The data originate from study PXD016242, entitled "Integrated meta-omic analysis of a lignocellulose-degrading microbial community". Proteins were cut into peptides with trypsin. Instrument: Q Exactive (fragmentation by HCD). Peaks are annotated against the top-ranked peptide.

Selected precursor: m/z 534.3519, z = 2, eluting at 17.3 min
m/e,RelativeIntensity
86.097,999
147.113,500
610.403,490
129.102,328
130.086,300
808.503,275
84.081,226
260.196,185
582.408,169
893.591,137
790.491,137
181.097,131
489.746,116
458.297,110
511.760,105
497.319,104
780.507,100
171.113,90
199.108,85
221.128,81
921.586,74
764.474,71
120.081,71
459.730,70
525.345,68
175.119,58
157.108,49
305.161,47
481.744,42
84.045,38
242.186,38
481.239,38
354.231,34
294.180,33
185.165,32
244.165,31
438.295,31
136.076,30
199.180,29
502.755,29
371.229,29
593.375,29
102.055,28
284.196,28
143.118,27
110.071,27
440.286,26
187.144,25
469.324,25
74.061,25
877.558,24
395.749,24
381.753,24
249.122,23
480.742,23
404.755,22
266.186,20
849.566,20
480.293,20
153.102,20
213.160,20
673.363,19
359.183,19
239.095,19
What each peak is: 147.113 is y1 +K | 260.196 is y2 +I | 458.297 is y4 +PT | 497.319 is b5 | 610.403 is b6 +L | 354.231 is b7²⁺ +P | 808.503 is b8 +T | 404.755 is b8²⁺ | 921.586 is b9 +I | 129.102 is y1-H2O | 130.086 is y1-NH3 | 242.186 is y2-H2O | 440.286 is y4-H2O | 480.293 is b5-NH3 | 593.375 is b6-NH3 | 790.491 is b8-H2O | 395.749 is b8-H2O²⁺ | 469.324 is a5 | 582.408 is a6 | 780.507 is a8 | 893.591 is a9 | 525.345 is prec-H2O²⁺ | 171.113 is int. PT-CO | 181.097 is int. PT-H2O | 185.165 is int. IV-CO | 199.108 is int. PT | 213.160 is int. IV | 74.061 is imm T | 84.081 is imm K-NH3 | 86.097 is imm L/I
Rank 1: RIVGALPTIK 0.99
Elemental formula: C49H90N14O12 | Mass error: +2.8 ppm | Share of listed intensity explained: 78% | Bond coverage: 5 of 9 | Organism: Acetivibrio thermocellus | Observed mass: 1066.689 Da